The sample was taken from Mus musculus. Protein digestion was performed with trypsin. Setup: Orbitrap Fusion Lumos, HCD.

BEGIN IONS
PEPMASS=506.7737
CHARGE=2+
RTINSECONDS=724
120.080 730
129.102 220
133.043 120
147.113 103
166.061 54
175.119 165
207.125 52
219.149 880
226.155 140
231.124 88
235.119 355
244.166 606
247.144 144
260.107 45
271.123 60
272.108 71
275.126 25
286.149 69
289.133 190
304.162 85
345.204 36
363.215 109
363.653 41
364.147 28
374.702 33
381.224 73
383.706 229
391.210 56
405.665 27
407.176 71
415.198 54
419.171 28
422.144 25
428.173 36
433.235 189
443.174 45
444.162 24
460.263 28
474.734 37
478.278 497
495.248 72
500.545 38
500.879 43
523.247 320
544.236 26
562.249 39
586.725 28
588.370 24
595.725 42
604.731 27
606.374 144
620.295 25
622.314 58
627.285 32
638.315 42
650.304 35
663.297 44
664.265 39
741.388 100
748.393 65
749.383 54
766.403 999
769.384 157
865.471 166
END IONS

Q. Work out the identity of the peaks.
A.
120.080 → imm. F
129.102 → y1-H2O
133.043 → imm. C(cam)
147.113 → y1
207.125 → int(PH-CO)
219.149 → a2
226.155 → y2-H2O
235.119 → int(PH)
244.166 → y2
247.144 → b2
260.107 → int(VC(+57.02))
289.133 → int(C(+57.02)K)
363.215 → y3-H2O
381.224 → y3
383.706 → y6^2+
407.176 → b3
433.235 → y7^2+
460.263 → y4-H2O
478.278 → y4
523.247 → int(C(+57.02)KPH)
606.374 → y5
741.388 → a6
749.383 → y6-NH3
766.403 → y6
769.384 → b6
865.471 → y7

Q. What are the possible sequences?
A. FVC(+57.02)KPHPK
How sure: 99%
Alternatives: nothing close

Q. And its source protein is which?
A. Antiviral innate immune response receptor RIG-I (Rigi, Q6Q899), residues 843 to 850.